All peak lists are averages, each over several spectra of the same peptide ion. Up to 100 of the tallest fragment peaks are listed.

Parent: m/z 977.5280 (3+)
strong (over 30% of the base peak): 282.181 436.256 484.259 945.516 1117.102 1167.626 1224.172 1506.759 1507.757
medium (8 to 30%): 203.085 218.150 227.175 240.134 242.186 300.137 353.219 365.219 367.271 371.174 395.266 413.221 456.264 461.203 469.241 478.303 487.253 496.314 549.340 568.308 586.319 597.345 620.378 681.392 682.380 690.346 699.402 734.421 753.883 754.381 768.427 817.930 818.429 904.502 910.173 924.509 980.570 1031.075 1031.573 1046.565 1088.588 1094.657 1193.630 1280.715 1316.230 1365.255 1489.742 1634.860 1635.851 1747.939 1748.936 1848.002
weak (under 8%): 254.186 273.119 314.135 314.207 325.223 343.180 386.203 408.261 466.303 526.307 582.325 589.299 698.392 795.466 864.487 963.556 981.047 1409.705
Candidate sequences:
* MAPALLTGN[Deamidated]TIVIKPSEFTPNNAIAFAK (confidence 0.99)
PTMs: deamidation on N9
Molecular formula: C134H216N32O39S
Bonds covered: 21 of 27
Protein: Lactaldehyde dehydrogenase (aldA, P25553)
Residues: 163-190
Organism: Escherichia coli
Order not shown by the fragments: M1-A2, T10-V12, S16-E17, P20-N21, A27-K28
Explained peaks:
* 1507.757 = y14 13C
* 282.181 = int(PAL)
* 1506.759 = y14
* 1167.626 = y22 2+
* 945.516 = y9
* 1224.172 = y23 2+
* 484.259 = b5
* 1117.102 = y21 2+
* 436.256 = y4
* 371.174 = b4
* 395.266 = int(PALL)
* 1635.851 = y15 13C
* 818.429 = y15 2+ 13C
* 1634.860 = y15
* 365.219 = y3
* 1280.715 = y24 2+
* 300.137 = b3
* 597.345 = b6
* 817.930 = y15 2+
* 910.173 = y26 3+
* 218.150 = y2
* 203.085 = b2
* 456.264 = a5
* 1748.936 = y16 13C
* 1046.565 = y10
* 1031.573 = y19 2+ 13C
* 242.186 = int(IK)
* 754.381 = y14 2+ 13C
* 1193.630 = y11
* 496.314 = int(PALLT)
* 1747.939 = y16
* 1316.230 = y25 2+
* 353.219 = int(APAL)
* 753.883 = y14 2+
* 549.340 = y5
* 413.221 = int(NNAI)
* 1088.588 = y20 2+
* 734.421 = y7
* 240.134 = int(APA)
* 1031.075 = y19 2+
* 461.203 = int(PSEF)
* 1489.742 = y14-NH3
* 227.175 = int(LL)
* 620.378 = y6
* 698.392 = b7
* 1409.705 = y13
* 343.180 = a4
* 314.207 = int(TIV)
* 314.135 = int(PSE)

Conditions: Organism(s): Escherichia coli. Fragment ions were generated by HCD.